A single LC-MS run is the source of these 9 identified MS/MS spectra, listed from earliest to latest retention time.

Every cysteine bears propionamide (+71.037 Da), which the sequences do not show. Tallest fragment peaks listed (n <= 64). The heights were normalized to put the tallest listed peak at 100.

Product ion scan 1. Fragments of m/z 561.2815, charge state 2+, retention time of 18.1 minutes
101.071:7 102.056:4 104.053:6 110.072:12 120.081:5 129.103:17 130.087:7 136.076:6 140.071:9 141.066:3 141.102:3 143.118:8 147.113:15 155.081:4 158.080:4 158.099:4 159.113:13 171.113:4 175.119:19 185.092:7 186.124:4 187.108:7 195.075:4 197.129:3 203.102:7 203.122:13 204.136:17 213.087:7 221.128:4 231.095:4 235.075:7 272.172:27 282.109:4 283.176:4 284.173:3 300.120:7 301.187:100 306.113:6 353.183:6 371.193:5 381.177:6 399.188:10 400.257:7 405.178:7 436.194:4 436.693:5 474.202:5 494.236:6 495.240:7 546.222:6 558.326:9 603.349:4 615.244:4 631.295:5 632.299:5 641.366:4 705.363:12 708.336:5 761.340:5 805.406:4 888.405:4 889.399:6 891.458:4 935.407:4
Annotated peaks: 147.113 (y1 +K), 204.136 (y2 +G), 301.187 (y3 +P), 400.257 (y4 +V), 558.326 (y6 +SA), 705.363 (y7 +M[Oxidation]), 353.183 (y7++), 891.458 (y9 +SV), 231.095 (b2 +ET), 129.103 (y1-H2O), 130.087 (y1-NH3), 186.124 (y2-H2O), 187.108 (y2-NH3), 283.176 (y3-H2O), 641.366 (y7-CH4SO), 213.087 (b2-H2O), 300.120 (b3-H2O), 399.188 (b4-H2O), 546.222 (b5-H2O), 102.056 (a1), 203.102 (a2), 143.118 (int. AV-CO), 155.081 (int. PG), 171.113 (int. AV), 197.129 (int. VP), 235.075 (int. M[Oxidation]S), 306.113 (int. M[Oxidation]SA), 405.178 (int. VM[Oxidation]SA), 104.053 (imm. M)
Best match: ETSVM[Oxidation]SAVPGK [99%]
Mods: oxidation on M5 | Monoisotopic mass: 1120.5434 Da | Mass error: +4.5 ppm | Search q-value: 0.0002 | Measured neutral mass: 1120.548 Da

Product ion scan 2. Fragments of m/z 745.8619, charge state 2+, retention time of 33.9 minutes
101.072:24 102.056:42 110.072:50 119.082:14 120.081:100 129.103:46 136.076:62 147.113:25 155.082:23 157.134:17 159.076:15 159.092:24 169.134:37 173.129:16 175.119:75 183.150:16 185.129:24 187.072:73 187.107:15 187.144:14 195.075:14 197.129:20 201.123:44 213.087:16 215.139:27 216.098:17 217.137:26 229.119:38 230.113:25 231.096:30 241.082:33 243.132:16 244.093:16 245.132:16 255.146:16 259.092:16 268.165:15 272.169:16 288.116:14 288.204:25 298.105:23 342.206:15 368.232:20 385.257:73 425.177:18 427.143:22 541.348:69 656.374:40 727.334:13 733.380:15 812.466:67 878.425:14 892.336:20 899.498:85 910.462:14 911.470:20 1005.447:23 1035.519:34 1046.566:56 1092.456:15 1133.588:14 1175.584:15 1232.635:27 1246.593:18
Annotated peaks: 175.119 (y1 +R), 288.204 (y2 +I), 385.257 (y3 +P), 541.348 (y5 +GV), 656.374 (y6 +D), 812.466 (y8 +GV), 899.498 (y9 +S), 1046.566 (y10 +F), 1232.635 (y12 +GE), 259.092 (b2 +EE), 368.232 (y3-NH3), 241.082 (b2-H2O), 298.105 (b3-H2O), 427.143 (b4-H2O), 102.056 (a1), 231.096 (a2), 288.116 (a3), 159.076 (int. EG-CO), 169.134 (int. VP-CO), 187.072 (int. EG), 197.129 (int. VP), 120.081 (imm. F)
Best match: EEGEFSGVDGVPIR [99%]
Mods: none | Monoisotopic mass: 1489.7049 Da | Mass error: +2.9 ppm | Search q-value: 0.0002 | Measured neutral mass: 1489.709 Da

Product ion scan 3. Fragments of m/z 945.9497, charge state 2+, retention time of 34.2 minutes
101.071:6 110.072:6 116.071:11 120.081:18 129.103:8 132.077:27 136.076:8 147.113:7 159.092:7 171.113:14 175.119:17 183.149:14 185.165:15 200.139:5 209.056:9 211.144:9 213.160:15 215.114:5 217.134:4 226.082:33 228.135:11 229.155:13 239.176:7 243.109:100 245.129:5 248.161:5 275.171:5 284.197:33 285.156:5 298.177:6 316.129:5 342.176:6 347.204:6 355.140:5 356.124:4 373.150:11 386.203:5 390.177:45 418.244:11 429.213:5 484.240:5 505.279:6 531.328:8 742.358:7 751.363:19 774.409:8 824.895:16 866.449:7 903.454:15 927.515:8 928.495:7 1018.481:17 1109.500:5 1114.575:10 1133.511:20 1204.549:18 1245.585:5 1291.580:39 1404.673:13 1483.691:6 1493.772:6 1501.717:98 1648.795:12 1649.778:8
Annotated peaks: 175.119 (y1 +R), 347.204 (y3 +TA), 418.244 (y4 +A), 531.328 (y5 +I), 774.409 (y7 +NE), 903.454 (y8 +E), 1018.481 (y9 +D), 1133.511 (y10 +D), 1204.549 (y11 +A), 1291.580 (y12 +S), 1404.673 (y13 +L), 1501.717 (y14 +P), 751.363 (y14++), 1648.795 (y15 +F), 824.895 (y15++), 243.109 (b2 +NQ), 390.177 (b3 +F), 1483.691 (y14-H2O), 742.358 (y14-H2O++), 226.082 (b2-NH3), 373.150 (b3-NH3), 215.114 (a2), 183.149 (int. PL-CO), 211.144 (int. PL), 217.134 (int. FP-CO), 245.129 (int. FP), 298.177 (int. PLS), 484.240 (int. PLSAD), 101.071 (imm. Q), 120.081 (imm. F)
Best match: NQFPLSADDENEIATAR [99%]
Mods: none | Monoisotopic mass: 1889.8755 Da | Mass error: +4.9 ppm | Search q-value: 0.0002 | Measured neutral mass: 1889.885 Da

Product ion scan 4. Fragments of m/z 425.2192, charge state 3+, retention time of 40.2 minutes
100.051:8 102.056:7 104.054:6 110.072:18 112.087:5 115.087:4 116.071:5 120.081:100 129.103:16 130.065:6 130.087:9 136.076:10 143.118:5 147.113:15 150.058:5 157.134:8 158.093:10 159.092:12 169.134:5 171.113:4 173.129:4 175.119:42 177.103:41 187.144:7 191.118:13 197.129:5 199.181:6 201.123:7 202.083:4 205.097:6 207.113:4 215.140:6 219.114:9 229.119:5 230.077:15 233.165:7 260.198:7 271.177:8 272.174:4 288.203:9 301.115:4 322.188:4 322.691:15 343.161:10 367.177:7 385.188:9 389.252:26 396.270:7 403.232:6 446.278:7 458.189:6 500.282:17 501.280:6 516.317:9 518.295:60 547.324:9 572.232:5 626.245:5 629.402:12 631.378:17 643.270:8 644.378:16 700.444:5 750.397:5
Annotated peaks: 175.119 (y1 +R), 288.203 (y2 +L), 389.252 (y3 +T), 518.295 (y4 +E), 631.378 (y5 +L), 230.077 (b2 +ND), 343.161 (b3 +L), 458.189 (b4 +D), 572.232 (b5 +N), 643.270 (b6 +A), 158.093 (y1-NH3), 271.177 (y2-NH3), 500.282 (y4-H2O), 626.245 (b6-NH3), 202.083 (a2), 301.115 (int. DNA), 102.056 (imm. E), 112.087 (imm. R-NH3)
Best match: NDLDNALETLR [99%]
Mods: none | Monoisotopic mass: 1272.6310 Da | Mass error: +3.7 ppm | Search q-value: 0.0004 | Measured neutral mass: 1272.636 Da

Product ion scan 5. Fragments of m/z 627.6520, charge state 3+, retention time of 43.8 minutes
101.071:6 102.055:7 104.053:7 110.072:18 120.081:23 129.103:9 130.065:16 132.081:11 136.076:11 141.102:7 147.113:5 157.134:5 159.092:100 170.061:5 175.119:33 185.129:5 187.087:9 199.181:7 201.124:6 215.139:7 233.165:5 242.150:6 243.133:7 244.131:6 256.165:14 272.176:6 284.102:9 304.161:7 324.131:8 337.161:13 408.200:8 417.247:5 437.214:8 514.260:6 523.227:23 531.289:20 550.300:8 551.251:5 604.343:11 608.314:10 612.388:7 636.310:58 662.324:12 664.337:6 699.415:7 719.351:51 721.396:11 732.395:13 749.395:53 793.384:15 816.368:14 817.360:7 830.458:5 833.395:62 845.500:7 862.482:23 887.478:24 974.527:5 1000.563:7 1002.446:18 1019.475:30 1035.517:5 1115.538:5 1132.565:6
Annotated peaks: 175.119 (y1 +R), 304.161 (y2 +E), 417.247 (y3 +L), 531.289 (y4 +N), 662.324 (y5 +M), 719.351 (y6 +G), 833.395 (y7 +N), 1019.475 (y8 +W), 1132.565 (y9 +L), 337.161 (b3 +AQH), 408.200 (b4 +A), 523.227 (b5 +D), 636.310 (b6 +L), 749.395 (b7 +I), 862.482 (b8 +L), 514.260 (y4-NH3), 816.368 (y7-NH3), 1002.446 (y8-NH3), 1115.538 (y9-NH3), 608.314 (a6), 721.396 (a7), 215.139 (int. LE-CO), 243.133 (int. LE), 324.131 (int. HAD), 437.214 (int. HADL), 101.071 (imm. Q), 102.055 (imm. E), 104.053 (imm. M), 110.072 (imm. H), 159.092 (imm. W)
Best match: AQHADLILWNGMNLER [99%]
Mods: none | Monoisotopic mass: 1879.9363 Da | Mass error: -1.1 ppm | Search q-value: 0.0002 | Measured neutral mass: 1879.934 Da
Likely interfering peptide: AALLGMSPLLNR/2 at m/z 628.37, with 256.165 (b3), 699.415 (y6), 830.458 (y7), 887.478 (y8), 1000.563 (y9)

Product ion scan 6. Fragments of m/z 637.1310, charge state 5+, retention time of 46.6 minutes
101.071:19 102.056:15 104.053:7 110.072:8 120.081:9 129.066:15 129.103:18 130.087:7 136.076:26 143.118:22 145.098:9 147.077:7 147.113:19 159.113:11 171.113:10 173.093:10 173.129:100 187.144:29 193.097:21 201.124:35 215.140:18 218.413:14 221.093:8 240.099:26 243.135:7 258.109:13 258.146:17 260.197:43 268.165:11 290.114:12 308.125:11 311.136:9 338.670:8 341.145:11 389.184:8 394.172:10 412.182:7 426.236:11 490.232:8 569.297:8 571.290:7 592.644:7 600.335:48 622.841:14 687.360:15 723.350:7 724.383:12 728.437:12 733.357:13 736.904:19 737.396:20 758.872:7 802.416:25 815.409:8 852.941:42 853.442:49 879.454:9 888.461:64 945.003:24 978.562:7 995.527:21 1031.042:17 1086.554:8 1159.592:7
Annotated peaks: 147.113 (y1 +K), 260.197 (y2 +I), 600.335 (y5 +PQD), 728.437 (y6 +K), 622.841 (y10++), 687.360 (y11++ +E), 736.904 (y12++ +V), 802.416 (y13++ +M), 852.941 (y14++ +T), 888.461 (y15++ +A), 592.644 (y15+++), 945.003 (y16++ +L), 995.527 (y17++ +T), 1031.042 (y18++ +A), 1159.592 (y20++ +EQ), 201.124 (b2 +TV), 258.146 (b3 +G), 129.103 (y1-H2O), 130.087 (y1-NH3), 879.454 (y15-H2O++), 1086.554 (y19-NH3++), 490.232 (b5-H2O), 733.357 (b8-H2O), 173.129 (a2), 143.118 (int. GI-CO), 145.098 (int. AT-CO), 171.113 (int. GI), 173.093 (int. AT), 187.144 (int. TL-CO), 193.097 (int. GY-CO), 215.140 (int. TL), 221.093 (int. GY), 240.099 (int. EQ-H2O), 243.135 (int. IE), 258.109 (int. EQ), 290.114 (int. GYS-H2O), 308.125 (int. GYS), 341.145 (int. PQD), 101.071 (imm. Q), 102.056 (imm. E), 104.053 (imm. M), 110.072 (imm. H), 136.076 (imm. Y), 853.442 (y14++ isotope)
Best match: TVGYSVSGIEQATLATMVEHEHLKPQDIK [99%]
Mods: none | Monoisotopic mass: 3180.6125 Da | Mass error: +1.9 ppm | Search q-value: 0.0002 | Measured neutral mass: 3180.619 Da

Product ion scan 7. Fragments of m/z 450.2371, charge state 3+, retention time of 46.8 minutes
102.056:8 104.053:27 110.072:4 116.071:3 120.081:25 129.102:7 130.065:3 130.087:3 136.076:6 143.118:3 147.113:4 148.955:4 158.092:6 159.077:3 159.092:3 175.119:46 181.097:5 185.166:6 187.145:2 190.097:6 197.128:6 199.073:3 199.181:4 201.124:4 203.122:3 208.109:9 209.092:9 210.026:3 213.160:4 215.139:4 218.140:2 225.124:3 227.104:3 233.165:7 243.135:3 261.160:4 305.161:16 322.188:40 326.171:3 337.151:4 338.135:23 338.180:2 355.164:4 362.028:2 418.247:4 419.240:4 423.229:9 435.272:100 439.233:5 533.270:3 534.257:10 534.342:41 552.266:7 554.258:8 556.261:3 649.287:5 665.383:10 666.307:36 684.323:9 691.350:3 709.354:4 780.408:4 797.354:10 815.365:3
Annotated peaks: 175.119 (y1 +R), 322.188 (y2 +F), 435.272 (y3 +I), 218.140 (y3++), 534.342 (y4 +V), 665.383 (y5 +M), 780.408 (y6 +D), 355.164 (b3 +QPE), 684.323 (b6 +LTD), 815.365 (b7 +M), 158.092 (y1-NH3), 305.161 (y2-NH3), 418.247 (y3-NH3), 208.109 (b2-H2O), 209.092 (b2-NH3), 337.151 (b3-H2O), 338.135 (b3-NH3), 552.266 (b5-NH3), 666.307 (b6-H2O), 797.354 (b7-H2O), 185.166 (int. VI-CO), 187.145 (int. LT-CO), 197.128 (int. LT-H2O), 213.160 (int. VI), 215.139 (int. LT), 225.124 (int. EL-H2O), 227.104 (int. PE), 233.165 (int. IF-CO), 243.135 (int. EL), 261.160 (int. IF), 556.261 (int. PELTD), 102.056 (imm. E), 104.053 (imm. M), 120.081 (imm. F)
Best match: QPELTDMVIFR [99%]
Mods: none | Monoisotopic mass: 1347.6857 Da | Mass error: +2.8 ppm | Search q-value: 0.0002 | Measured neutral mass: 1347.689 Da

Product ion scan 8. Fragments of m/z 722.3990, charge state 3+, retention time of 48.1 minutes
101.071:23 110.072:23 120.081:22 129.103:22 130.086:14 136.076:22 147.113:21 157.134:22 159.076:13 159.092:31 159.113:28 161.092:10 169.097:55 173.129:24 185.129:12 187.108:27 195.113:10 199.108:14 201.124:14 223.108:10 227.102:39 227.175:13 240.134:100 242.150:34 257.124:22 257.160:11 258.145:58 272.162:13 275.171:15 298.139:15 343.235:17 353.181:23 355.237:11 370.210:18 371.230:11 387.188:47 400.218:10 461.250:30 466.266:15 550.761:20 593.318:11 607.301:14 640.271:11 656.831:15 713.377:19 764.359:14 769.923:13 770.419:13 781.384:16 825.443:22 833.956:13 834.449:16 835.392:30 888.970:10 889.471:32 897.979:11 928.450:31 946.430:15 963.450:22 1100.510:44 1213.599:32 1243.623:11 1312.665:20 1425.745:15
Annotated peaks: 147.113 (y1 +K), 275.171 (y2 +Q), 461.250 (y3 +W), 764.359 (y6 +TSD), 835.392 (y7 +A), 963.450 (y8 +Q), 1100.510 (y9 +H), 550.761 (y9++), 1213.599 (y10 +I), 607.301 (y10++), 1312.665 (y11 +V), 656.831 (y11++), 1425.745 (y12 +L), 713.377 (y12++), 769.923 (y13++ +L), 833.956 (y14++ +Q), 897.979 (y15++ +Q), 187.108 (b2 +VS), 258.145 (b3 +A), 371.230 (b4 +L), 129.103 (y1-H2O), 130.086 (y1-NH3), 257.160 (y2-H2O), 946.430 (y8-NH3), 825.443 (y14-NH3++), 888.970 (y15-H2O++), 889.471 (y15-NH3++), 169.097 (b2-H2O), 240.134 (b3-H2O), 159.113 (a2), 343.235 (a4), 157.134 (int. AL-CO), 159.076 (int. SA), 185.129 (int. AL), 227.175 (int. LL), 242.150 (int. LQ), 257.124 (int. QQ), 272.162 (int. SAL), 355.237 (int. QLL), 370.210 (int. LQQ), 400.218 (int. SALQ), 101.071 (imm. Q), 110.072 (imm. H), 159.092 (imm. W), 770.419 (y13++ isotope)
Best match: VSALQQLLVIHQATSDWQK [99%]
Mods: none | Monoisotopic mass: 2164.1641 Da | Mass error: +5.1 ppm | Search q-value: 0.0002 | Measured neutral mass: 2164.175 Da

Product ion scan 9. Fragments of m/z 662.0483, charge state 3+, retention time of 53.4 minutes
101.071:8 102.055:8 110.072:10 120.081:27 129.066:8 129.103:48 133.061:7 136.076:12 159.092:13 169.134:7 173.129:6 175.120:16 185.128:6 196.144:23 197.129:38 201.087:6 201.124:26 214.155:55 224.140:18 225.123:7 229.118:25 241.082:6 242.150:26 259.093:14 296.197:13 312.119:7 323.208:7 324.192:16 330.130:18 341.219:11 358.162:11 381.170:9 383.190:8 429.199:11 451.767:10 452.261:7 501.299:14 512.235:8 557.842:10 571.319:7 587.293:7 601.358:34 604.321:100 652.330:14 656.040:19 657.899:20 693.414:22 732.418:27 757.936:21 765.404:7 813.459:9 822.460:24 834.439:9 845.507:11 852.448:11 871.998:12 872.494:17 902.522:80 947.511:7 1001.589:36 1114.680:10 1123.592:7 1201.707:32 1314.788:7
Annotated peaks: 175.120 (y1 +R), 604.321 (y5), 732.418 (y6 +K), 845.507 (y7 +L), 902.522 (y8 +G), 451.767 (y8++), 1001.589 (y9 +V), 501.299 (y9++), 1114.680 (y10 +L), 557.842 (y10++), 1201.707 (y11 +S), 601.358 (y11++), 1314.788 (y12 +I), 657.899 (y12++), 693.414 (y13++ +A), 757.936 (y14++ +E), 822.460 (y15++ +E), 871.998 (y16++ +V), 242.150 (b2 +QL), 341.219 (b3 +V), 587.293 (y5-NH3), 813.459 (y15-H2O++), 224.140 (b2-H2O), 225.123 (b2-NH3), 323.208 (b3-H2O), 324.192 (b3-NH3), 652.330 (b6-H2O), 852.448 (b8-H2O), 101.071 (a1), 214.155 (a2), 656.040 (prec-H2O+++), 173.129 (int. IS-CO), 185.128 (int. AI), 201.087 (int. EA), 201.124 (int. IS), 229.118 (int. VE), 241.082 (int. EE-H2O), 259.093 (int. EE), 312.119 (int. EEA-H2O), 330.130 (int. EEA), 358.162 (int. VEE), 429.199 (int. VEEA), 102.055 (imm. E), 120.081 (imm. F), 872.494 (y16++ isotope)
Best match: QLVEEAISLVGLKPFANR [99%]
Mods: none | Monoisotopic mass: 1983.1153 Da | Mass error: +3.9 ppm | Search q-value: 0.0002 | Measured neutral mass: 1983.123 Da

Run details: Cleavage enzyme: trypsin. MS/MS acquired on Q Exactive.